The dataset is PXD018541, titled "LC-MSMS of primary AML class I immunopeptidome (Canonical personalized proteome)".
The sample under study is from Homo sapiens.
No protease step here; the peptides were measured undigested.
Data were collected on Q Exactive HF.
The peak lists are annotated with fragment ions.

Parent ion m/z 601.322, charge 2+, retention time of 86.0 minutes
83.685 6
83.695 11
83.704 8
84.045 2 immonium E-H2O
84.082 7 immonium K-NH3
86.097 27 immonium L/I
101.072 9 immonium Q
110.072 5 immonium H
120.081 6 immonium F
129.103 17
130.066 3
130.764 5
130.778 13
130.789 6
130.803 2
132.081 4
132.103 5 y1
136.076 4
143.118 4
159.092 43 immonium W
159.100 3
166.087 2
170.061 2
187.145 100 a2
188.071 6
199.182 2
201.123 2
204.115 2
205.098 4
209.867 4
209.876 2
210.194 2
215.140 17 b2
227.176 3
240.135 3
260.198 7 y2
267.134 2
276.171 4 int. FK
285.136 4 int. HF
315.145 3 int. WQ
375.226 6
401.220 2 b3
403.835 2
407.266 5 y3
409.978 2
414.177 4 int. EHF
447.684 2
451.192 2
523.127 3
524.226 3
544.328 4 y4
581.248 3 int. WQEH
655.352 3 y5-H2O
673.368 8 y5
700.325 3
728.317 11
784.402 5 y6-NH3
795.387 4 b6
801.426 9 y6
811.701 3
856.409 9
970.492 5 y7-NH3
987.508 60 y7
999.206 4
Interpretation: TLWQEHFKL, very strong
Mods: none; Chemical formula: C58H84N14O14; Theoretical neutral mass: 1200.6291 Da; Bonds covered: 7 of 8; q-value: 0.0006; Protein: Coiled-coil domain-containing protein 178 (CCDC178, Q5BJE1); Precursor neutral mass: 1200.629 Da